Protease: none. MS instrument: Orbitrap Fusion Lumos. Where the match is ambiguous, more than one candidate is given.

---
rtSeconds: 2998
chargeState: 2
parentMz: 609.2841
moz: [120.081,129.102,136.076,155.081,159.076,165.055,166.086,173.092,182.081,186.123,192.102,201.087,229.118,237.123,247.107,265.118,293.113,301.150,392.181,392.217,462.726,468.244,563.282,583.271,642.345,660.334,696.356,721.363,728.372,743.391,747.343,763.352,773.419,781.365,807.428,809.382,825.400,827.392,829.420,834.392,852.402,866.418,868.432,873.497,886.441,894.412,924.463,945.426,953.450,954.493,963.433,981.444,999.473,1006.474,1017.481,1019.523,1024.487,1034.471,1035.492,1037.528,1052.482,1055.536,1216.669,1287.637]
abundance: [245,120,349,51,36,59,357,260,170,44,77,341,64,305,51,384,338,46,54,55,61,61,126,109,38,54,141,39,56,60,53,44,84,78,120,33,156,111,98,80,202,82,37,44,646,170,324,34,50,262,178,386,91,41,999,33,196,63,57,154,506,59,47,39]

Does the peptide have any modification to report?
No, nothing to report.

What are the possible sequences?
AEMGTRTFSAF
Estimated confidence: very strong, 99%
Runners-up: none found

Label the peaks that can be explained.
- 166.086: y1
- 237.123: y2
- 728.372: y6
- 829.420: y7
- 886.441: y8
- 1017.481: y9
- 201.087: b2
- 747.343: b7
- 894.412: b8
- 981.444: b9
- 1052.482: b10
- 868.432: y8-H2O
- 999.473: y9-H2O
- 963.433: b9-H2O
- 1034.471: b10-H2O
- 173.092: a2
- 866.418: a8
- 953.450: a9
- 1024.487: a10
- 159.076: int. GT
- 120.081: immonium F
Probable co-eluting peptide: YEVEIDGKTY (2+), giving y1 182.081, b2 293.113, b3 392.181, y4 468.244, y5 583.271, y6 696.356, y7 825.400, y8 924.463, b9 1035.492